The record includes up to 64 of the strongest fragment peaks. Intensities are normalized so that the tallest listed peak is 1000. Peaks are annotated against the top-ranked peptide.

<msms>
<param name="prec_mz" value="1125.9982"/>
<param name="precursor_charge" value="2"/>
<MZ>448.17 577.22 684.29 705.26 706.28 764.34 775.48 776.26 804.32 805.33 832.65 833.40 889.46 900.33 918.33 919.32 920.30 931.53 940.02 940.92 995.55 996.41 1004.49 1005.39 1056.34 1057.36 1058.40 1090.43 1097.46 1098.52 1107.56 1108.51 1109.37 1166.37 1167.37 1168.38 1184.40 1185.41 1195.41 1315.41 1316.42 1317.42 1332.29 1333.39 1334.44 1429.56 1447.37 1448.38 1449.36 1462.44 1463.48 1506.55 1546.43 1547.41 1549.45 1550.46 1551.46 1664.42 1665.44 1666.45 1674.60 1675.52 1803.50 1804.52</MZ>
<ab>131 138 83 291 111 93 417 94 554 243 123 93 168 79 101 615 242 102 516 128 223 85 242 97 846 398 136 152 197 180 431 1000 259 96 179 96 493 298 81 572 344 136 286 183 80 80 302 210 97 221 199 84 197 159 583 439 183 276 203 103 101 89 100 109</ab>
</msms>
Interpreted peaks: y3 at 448.17, y4 at 577.22, b6-H2O at 684.29, y5 at 705.26, y5 iso1 at 706.28, y12(2+) at 775.48, y6 at 804.32, y6 iso1 at 805.33, y13(2+) at 832.65, y14(2+) at 889.46, b8-H2O at 918.33, y7 at 919.32, y7 iso1 at 920.30, y15(2+) at 940.02, y16(2+) at 1004.49, y8 at 1056.34, y8 iso1 at 1057.36, y17(2+) at 1097.46, y9-H2O at 1166.37, y9-NH3 or a10 at 1167.37, y9 at 1184.40, y9 iso1 at 1185.41, b10 at 1195.41, y10 at 1315.41, y10 iso1 at 1316.42, b11 at 1332.29, b11 iso1 at 1333.39, b12-H2O at 1429.56, b12 at 1447.37, b12 iso1 at 1448.38, y11 at 1462.44, y11 iso1 at 1463.48, b13 at 1546.43, b13 iso1 at 1547.41, y12 at 1549.45, y12 iso1 at 1550.46, y13 at 1664.42, y13 iso1 at 1665.44, b14 at 1674.60, b14 iso1 at 1675.52, b15 at 1803.50, b15 iso1 at 1804.52
Proposed peptides:
- GWETLDSFMQHDVQELC[Carbamidomethyl]R | 99%
Modified residues: carbamidomethylation on C17
Molecular formula: C96H143N27O32S2
Monoisotopic mass: 2249.9834 Da
Matched intensity: 74%
Bond coverage: 15 of 17
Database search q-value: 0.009
Source protein: Ubiquitin carboxyl-terminal hydrolase 7 (USP7, Q93009)
Protein's organism: Homo sapiens
Order not shown by the fragments: L16-R18

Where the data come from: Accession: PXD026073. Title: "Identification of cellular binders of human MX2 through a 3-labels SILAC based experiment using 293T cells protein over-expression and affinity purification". Sample: Homo sapiens. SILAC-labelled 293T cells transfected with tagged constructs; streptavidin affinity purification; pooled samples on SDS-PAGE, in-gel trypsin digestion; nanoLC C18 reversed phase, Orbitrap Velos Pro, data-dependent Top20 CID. Sample conditions: strain: 293T; material: cell lysate; extract: streptavidin affinity purification. Digest: trypsin. Instrument of acquisition: LTQ Orbitrap Velos. MS2 resolution: low (0.5 m/z tolerance).